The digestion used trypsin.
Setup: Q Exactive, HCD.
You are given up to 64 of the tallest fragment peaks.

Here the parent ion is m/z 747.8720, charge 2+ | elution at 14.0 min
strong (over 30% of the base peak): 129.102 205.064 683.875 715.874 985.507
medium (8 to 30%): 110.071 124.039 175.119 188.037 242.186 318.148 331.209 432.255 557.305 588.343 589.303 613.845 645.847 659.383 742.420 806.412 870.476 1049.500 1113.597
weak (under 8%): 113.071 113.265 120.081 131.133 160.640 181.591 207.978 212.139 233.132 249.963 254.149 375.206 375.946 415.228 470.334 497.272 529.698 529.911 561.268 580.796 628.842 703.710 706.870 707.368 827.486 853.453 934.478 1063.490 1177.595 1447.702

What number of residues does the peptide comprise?
Peptide length = 14 residues.

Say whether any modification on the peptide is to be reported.
Yes. Modification entry: oxidation on M2 and oxidation on M7.

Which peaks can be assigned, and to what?
y1+ +R 175.119 | y3+ +GV 331.209 | y4+ +T 432.255 | y6+ +GV 588.343 | y7+ +A 659.383 | y8+ +M(ox) 806.412 | y9+ +Q 934.478 | y10+ +D 1049.500 | y11+ +K 1177.595 | y11++ 589.303 | y12++ +I 645.847 | b2+ +GM(ox) 205.064 | b3+ +I 318.148 | b5+ +KD 561.268 | b10+ 1063.490 | y4-NH3+ 415.228 | y8-CH4SO+ 742.420 | y9-CH4SO+ 870.476 | y10-CH4SO+ 985.507 | y11-CH4SO+ 1113.597 | y11-CH4SO++ 557.305 | y11-NH3++ 580.796 | y12-CH4SO++ 613.845 | b3-CH4SO+ 254.149 | b5-CH4SO+ 497.272 | precursor-CH4SO++ 715.874

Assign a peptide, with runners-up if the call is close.
GM(ox)IKDQM(ox)AGVTGVR - 99%